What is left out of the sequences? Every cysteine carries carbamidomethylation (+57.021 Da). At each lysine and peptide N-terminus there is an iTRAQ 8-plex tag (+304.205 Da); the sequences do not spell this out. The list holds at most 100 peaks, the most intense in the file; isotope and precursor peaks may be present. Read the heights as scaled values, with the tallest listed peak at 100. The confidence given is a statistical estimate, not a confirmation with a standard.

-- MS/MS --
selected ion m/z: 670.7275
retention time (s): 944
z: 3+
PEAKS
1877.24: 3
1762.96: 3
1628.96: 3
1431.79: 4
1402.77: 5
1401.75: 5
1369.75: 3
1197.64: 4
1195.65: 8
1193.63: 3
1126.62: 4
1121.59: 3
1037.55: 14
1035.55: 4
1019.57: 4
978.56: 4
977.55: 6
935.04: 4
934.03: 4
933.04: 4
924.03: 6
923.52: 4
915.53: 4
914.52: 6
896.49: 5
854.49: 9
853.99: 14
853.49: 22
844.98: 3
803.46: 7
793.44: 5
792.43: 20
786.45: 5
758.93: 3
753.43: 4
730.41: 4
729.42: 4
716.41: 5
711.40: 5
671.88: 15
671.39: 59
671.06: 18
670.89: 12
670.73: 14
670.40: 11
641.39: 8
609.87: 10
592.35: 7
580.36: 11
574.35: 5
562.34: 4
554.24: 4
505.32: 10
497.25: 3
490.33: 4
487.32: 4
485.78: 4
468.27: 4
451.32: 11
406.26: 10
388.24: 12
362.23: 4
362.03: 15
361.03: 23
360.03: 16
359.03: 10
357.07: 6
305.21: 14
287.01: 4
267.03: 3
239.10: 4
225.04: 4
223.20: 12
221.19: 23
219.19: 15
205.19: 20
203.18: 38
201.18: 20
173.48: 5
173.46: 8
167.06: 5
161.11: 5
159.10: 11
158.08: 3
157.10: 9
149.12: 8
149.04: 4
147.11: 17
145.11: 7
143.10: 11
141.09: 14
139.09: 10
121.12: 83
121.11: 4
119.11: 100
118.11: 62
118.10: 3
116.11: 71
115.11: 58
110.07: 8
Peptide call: TVSHGKPDEK, 99%
Matched intensity: 42%
Bond coverage: 8 of 9
Protein match: Triadin (TRDN, A0A4X1TLS9)
Protein's organism: Sus scrofa
Measured neutral mass: 2009.161 Da
Order not fixed by the main ion series: P7-D8
Peaks accounted for:
451.32,y1
580.36,y2
792.43,y4
641.39,y6(2+)
753.43,y8(2+)
406.26,b1
505.32,b2
592.35,b3
729.42,b4
786.45,b5
609.87,b6(2+)
562.34,y2-H2O
487.32,b2-H2O
574.35,b3-H2O
711.40,b4-H2O
110.07,imm(H)
115.11,tag reporter
116.11,tag reporter
118.10,tag reporter
118.11,tag reporter
119.11,tag reporter
121.11,tag reporter
121.12,tag reporter
793.44,y4 isotope

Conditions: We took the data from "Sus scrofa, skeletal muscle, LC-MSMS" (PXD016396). The biological material was derived from Sus scrofa domesticus. Experimental condition: run type: fraction series; strain: Duroc x Landrace x Large White crossbred; material: longissimus dorsi skeletal muscle; multiplexed diets: control (1.31% lysine), lysine deficiency (0.83% lysine), lysine rescue, pooled reference; fraction: 8. The sample was digested using trypsin. MS/MS on Orbitrap Fusion, fragmentation by HCD.